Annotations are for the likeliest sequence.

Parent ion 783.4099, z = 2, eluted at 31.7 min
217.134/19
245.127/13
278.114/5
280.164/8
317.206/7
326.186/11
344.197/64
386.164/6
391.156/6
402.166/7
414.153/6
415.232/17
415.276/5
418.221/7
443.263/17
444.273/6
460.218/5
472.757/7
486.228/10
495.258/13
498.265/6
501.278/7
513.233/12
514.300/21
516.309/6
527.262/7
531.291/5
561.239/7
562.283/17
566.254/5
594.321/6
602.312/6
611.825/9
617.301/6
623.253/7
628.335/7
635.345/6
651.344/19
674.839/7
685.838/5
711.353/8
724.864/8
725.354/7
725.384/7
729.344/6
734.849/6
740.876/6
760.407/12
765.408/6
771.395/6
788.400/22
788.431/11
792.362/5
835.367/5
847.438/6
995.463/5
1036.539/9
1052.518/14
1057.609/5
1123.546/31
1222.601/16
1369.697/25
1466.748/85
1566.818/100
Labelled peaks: y4 at 495.258, y5 +V at 594.321, y6 +G at 651.344, y7 +H at 788.400, y9 +TY at 1052.518, y10 +A at 1123.546, y10++ at 562.283, y11 +V at 1222.601, y11++ at 611.825, y12 +F at 1369.697, y13 +P at 1466.748, b3 +VPF at 344.197, b4 +V at 443.263, b5 +A at 514.300, b12++ at 674.839, y13-H2O++ at 724.864, y13-NH3++ at 725.354, b3-H2O at 326.186, b7-H2O at 760.407, int PF-CO at 217.134, int PF at 245.127, int YN at 278.114, int PFVA at 415.232
Best hit: VPFVATYHGVYNAK [99%]
Mods: none | Mass error: +0.9 ppm | Matched intensity: 56% | Bonds covered: 10 of 13 | Source protein: Glycosyltransferase (CCNA_01104, A0A0H3C8N1) | Organism: Caulobacter vibrioides

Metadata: Species of origin: Caulobacter vibrioides NA1000. Conditions of this sample: strain: NA1000; material: whole cells. The proteins underwent trypsin digestion. Instrument used: timsTOF Pro.